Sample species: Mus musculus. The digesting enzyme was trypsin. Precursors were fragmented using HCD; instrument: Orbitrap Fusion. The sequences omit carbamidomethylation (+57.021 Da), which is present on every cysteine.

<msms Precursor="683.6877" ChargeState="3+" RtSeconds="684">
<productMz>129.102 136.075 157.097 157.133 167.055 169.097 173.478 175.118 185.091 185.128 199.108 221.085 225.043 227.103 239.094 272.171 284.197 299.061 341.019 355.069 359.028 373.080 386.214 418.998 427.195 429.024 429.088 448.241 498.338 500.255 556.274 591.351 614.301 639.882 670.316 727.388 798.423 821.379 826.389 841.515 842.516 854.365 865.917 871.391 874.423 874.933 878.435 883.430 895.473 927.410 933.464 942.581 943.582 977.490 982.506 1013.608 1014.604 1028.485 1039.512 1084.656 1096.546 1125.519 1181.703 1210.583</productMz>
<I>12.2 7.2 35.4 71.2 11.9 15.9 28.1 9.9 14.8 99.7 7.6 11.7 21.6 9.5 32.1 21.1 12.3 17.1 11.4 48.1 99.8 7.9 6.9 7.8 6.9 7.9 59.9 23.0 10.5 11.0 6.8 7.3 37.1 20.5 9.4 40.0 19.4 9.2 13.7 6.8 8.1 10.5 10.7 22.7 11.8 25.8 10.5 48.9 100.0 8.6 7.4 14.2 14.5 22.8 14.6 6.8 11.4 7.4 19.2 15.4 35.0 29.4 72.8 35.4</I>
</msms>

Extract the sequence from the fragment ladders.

With a charge of 3+, the precursor at m/z 683.6877 amounts to 2048.041 Da as a neutral molecule.

y series read C-terminus first; origin at water plus a proton (19.018):
y1 175.118: +156.100 = R
y2 272.171: +97.053 = P
y3 386.214: +114.043 = N
y4 500.255: +114.041 = N
y5 614.301: +114.046 = N
y6 727.388: +113.087 = L/I
y7 798.423: +71.035 = A
y8 895.473: +97.050 = P
y9 982.506: +87.033 = S
y ion 1096.546: +114.040 = a gap consistent with N, or G + G
y ion 1210.583: +114.037 = N
From the final y ion to the full peptide (MH+): 838.47 = residues not identified by this step

b series, read from the N-terminus, starting from a proton (1.007):
b2 185.128: +184.121 = a gap that could be A + L/I
b3 284.197: +99.069 = V

Across the two ladders, b 284.197 to the complement of y 1210.583: 555.28 = residues not identified by this step

Reading, N- to C-terminus: {184.121}V{555.28}N{114.040}SPALNNNPR (unresolved stretches are given as masses). I and L are not distinguished.

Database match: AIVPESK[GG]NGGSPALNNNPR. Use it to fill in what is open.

184.121: AI, 184.121 by calculation
555.28: PESK[GG], 555.265 by calculation
114.040: GG, 114.043 by calculation
Calculated mass 2048.040 Da; observed 2048.041 Da.

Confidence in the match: 0.99
Fragment matches: 895.473 is y8, 185.128 is b2, 157.133 is a2, 883.430 is y16^2, 727.388 is y6, 614.301 is y5, 1210.583 is y12, 157.097 is internal SP-CO, 1096.546 is y11, 448.241 is y8^2, 272.171 is y2, 798.423 is y7, 169.097 is internal PA, 185.091 is internal SP, 982.506 is y9, 826.389 is y15-NH3^2, 284.197 is b3, 874.423 is y16-H2O^2, 500.255 is y4, 878.435 is y8-NH3, 175.118 is y1, 227.103 is internal PE, 670.316 is internal PESK[GG]N, 199.108 is internal PE-CO, 386.214 is y3, 556.274 is internal PESK[GG]